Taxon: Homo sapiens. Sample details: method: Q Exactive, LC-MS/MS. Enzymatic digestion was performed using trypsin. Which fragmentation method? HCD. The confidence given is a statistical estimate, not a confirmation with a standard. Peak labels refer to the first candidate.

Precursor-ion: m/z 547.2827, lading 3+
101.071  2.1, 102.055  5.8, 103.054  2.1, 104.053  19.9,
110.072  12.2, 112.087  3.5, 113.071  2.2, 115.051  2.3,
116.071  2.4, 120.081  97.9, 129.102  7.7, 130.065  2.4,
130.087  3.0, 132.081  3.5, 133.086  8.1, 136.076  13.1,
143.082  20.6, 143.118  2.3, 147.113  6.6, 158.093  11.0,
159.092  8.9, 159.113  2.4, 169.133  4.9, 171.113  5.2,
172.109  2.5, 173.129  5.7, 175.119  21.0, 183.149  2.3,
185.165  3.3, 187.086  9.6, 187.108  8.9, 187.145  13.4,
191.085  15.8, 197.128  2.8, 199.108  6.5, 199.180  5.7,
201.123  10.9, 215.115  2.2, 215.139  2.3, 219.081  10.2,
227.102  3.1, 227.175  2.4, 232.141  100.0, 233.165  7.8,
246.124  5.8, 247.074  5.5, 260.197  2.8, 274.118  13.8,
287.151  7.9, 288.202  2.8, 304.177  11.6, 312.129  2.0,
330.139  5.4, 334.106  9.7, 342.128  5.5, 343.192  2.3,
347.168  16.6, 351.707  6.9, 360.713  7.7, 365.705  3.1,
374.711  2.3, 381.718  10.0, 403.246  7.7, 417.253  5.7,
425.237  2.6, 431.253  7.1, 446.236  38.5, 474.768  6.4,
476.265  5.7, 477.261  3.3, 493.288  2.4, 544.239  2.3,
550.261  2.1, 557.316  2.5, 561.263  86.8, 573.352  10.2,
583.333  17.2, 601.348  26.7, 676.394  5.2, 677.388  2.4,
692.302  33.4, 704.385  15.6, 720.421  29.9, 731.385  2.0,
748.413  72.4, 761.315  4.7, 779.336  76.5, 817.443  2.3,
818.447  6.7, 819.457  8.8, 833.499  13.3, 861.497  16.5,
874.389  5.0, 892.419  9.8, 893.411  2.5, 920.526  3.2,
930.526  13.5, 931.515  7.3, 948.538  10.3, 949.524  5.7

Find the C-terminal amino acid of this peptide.
Arginine [R].

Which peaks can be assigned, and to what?
175.119	y1 +R
232.141	y2 +G
347.168	y3 +D
446.236	y4 +V
561.263	y5 +D
692.302	y6 +M
779.336	y7 +S
892.419	y8 +L
304.177	b2 +FR
403.246	b3 +V
601.348	b5 +PT
748.413	b6 +F
374.711	b6(2+)
861.497	b7 +L
431.253	b7(2+)
948.538	b8 +S
474.768	b8(2+)
158.093	y1-NH3
215.115	y2-NH3
330.139	y3-NH3
544.239	y5-NH3
287.151	b2-NH3
583.333	b5-H2O
731.385	b6-NH3
365.705	b6-H2O(2+)
930.526	b8-H2O
573.352	a5
720.421	a6
833.499	a7
169.133	internal-VP-CO
171.113	internal-PT-CO
173.129	internal-LS-CO
191.085	internal-SM-CO
197.128	internal-VP
199.108	internal-PT
201.123	internal-LS
219.081	internal-SM
247.074	internal-MD
334.106	internal-SMD
104.053	Imm-M
112.087	Imm-R-NH3
120.081	Imm-F

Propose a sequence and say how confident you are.
FRVPTFLSMDVDGR
ID confidence: 99%

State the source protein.
Kynurenine/alpha-aminoadipate aminotransferase, mitochondrial (AADAT, Q8N5Z0), residues 241 to 254.